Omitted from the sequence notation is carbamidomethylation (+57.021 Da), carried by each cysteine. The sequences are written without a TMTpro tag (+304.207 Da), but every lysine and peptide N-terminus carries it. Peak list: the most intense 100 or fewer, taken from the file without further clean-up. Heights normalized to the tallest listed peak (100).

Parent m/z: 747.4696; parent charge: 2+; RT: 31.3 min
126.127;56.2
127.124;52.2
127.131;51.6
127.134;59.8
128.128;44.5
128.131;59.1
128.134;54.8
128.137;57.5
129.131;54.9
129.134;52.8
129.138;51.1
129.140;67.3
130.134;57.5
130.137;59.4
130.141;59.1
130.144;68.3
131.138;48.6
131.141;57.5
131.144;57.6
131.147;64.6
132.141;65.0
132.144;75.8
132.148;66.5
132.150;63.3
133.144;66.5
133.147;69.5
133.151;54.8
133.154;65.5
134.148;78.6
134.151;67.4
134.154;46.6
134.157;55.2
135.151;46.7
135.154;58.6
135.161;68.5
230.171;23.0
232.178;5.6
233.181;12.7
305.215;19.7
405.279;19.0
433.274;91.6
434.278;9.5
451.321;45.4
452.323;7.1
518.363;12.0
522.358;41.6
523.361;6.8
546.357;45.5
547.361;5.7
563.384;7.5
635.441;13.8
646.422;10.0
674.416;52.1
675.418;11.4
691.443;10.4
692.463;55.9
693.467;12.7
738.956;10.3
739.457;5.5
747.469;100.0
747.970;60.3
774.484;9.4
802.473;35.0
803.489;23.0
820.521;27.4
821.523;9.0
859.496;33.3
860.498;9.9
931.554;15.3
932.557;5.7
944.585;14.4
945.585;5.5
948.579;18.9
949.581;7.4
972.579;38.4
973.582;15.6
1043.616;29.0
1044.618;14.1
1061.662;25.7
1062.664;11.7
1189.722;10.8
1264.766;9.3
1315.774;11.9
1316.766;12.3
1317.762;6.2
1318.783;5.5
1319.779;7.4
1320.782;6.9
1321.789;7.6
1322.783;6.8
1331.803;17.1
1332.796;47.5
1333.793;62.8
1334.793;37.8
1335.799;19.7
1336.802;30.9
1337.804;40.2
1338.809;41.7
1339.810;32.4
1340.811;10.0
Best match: QLQQGLAK
Match confidence: 99%
Other possibilities: none
Theoretical neutral mass: 1492.9223 Da
Error: +1.6 ppm
Backbone bonds with an ion: 7 of 7
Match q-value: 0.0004
From protein: Transformation/transcription domain-associated protein (TRRAP, Q9Y4A5)
Residues: 3339-3346
Neutral mass: 1492.925 Da
Assignments: 451.321 y1+, 522.358 y2+, 635.441 y3+, 692.463 y4+, 820.521 y5+, 948.579 y6+, 1061.662 y7+, 433.274 b1+, 546.357 b2+, 674.416 b3+, 802.473 b4+, 859.496 b5+, 972.579 b6+, 1043.616 b7+, 803.489 y5-NH3+, 931.554 y6-NH3+, 405.279 a1+, 518.363 a2+, 646.422 a3+, 774.484 a4+, 944.585 a6+, 738.956 p-NH3++, 747.469 p++, 305.215 intact tag, 126.127 tag reporter, 127.124 tag reporter, 127.131 tag reporter, 127.134 tag reporter, 128.128 tag reporter, 128.131 tag reporter, 128.134 tag reporter, 128.137 tag reporter, 129.131 tag reporter, 129.134 tag reporter, 129.138 tag reporter, 129.140 tag reporter, 130.134 tag reporter, 130.137 tag reporter, 130.141 tag reporter, 130.144 tag reporter, 131.138 tag reporter, 131.141 tag reporter, 131.144 tag reporter, 131.147 tag reporter, 132.141 tag reporter, 132.144 tag reporter, 132.148 tag reporter, 132.150 tag reporter, 133.144 tag reporter, 133.147 tag reporter, 133.151 tag reporter, 133.154 tag reporter, 134.148 tag reporter, 134.151 tag reporter, 134.154 tag reporter, 134.157 tag reporter, 135.151 tag reporter, 135.154 tag reporter, 135.161 tag reporter, 434.278 b1+ 13C, 452.323 y1+ 13C, 523.361 y2+ 13C, 547.361 b2+ 13C, 675.418 b3+ 13C, 693.467 y4+ 13C, 739.457 p-NH3++ 13C, 747.970 p++ 13C, 821.523 y5+ 13C, 860.498 b5+ 13C, 932.557 y6-NH3+ 13C, 945.585 a6+ 13C, 949.581 y6+ 13C, 973.582 b6+ 13C, 1044.618 b7+ 13C, 1062.664 y7+ 13C

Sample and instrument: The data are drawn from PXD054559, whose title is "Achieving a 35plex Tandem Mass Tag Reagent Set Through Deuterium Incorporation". This one is from Homo sapiens. The sample: material: cells. Cleavage enzyme: trypsin. Which fragmentation method? HCD.